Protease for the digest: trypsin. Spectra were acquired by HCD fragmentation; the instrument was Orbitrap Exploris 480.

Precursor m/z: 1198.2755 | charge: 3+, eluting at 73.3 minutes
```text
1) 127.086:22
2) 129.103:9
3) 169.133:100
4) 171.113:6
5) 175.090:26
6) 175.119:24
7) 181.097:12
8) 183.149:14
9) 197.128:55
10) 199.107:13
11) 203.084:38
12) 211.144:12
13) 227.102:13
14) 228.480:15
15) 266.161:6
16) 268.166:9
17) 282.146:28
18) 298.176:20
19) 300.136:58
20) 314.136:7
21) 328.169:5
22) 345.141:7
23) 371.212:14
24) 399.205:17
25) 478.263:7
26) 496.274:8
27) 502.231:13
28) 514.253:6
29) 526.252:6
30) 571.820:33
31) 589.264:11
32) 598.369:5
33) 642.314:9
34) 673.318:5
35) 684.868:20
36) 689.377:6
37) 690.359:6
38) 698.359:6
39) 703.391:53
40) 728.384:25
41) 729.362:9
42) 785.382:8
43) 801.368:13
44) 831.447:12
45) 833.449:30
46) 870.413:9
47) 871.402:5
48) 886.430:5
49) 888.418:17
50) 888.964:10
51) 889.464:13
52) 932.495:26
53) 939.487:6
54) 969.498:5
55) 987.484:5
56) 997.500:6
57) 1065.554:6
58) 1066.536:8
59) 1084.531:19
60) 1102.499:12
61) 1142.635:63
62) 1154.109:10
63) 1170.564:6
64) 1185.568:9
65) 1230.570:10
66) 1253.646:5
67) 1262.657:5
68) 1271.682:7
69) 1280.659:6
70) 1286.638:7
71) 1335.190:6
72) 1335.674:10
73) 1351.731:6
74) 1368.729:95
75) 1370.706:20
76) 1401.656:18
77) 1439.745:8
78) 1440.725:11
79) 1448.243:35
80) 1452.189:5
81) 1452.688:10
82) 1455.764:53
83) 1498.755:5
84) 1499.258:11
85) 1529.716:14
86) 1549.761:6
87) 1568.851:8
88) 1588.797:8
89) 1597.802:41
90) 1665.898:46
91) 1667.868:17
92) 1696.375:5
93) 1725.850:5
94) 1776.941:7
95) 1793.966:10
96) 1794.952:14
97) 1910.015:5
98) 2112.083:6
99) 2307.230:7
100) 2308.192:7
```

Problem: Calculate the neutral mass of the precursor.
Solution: Take the m/z, subtract 1.00728, multiply what remains by 3, and you get 3591.805 Da.

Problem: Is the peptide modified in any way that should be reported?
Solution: No, there is none to report.

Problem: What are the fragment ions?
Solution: 175.12 y1, 703.39 y6, 831.45 y7, 932.50 y8, 1142.64 y10, 571.82 y10(2+), 1271.68 y11, 1368.73 y12, 684.87 y12(2+), 1455.76 y13, 728.38 y13(2+), 1568.85 y14, 1665.90 y15, 833.45 y15(2+), 1793.97 y16, 2307.23 y21, 1154.11 y21(2+), 1335.19 y24(2+), 1448.24 y26(2+), 1498.76 y27(2+), 1597.80 y29(2+), 203.08 b2, 300.14 b3, 399.21 b4, 698.36 b7, 1253.65 y11-18, 1776.94 y16-17, 888.96 y16-17(2+), 1588.80 y29-18(2+), 175.09 a2, 371.21 a4, 169.13 PV-28 internal, 171.11 PT-28 internal, 181.10 PT-18 internal, 183.15 PI-28 internal, 197.13 PV internal, 199.11 PT internal, 211.14 PI internal, 227.10 PE internal, 298.18 VPT internal, 314.14 SPE internal, 328.17 MPV internal, 345.14 TDQ internal, 496.27 PVPTT internal, 502.23 PEFQ internal, 514.25 PVTTD internal, 526.25 PTTPE internal, 589.26 PEFQS internal, 673.32 PTTPEF internal, 889.46 y16-17(2+) 13C, 1499.26 y27(2+) 13C

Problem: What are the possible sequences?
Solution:
#1 AMPVPTTPEFQSPVTTDQPISPEPITQPSCIKR 99%

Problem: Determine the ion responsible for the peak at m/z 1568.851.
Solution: Peak at m/z 1568.851, assigned y14: the last 14 residues (ISPEPITQPSCIKR), charge 1+.

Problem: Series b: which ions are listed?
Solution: b2, b3, b4 and b7.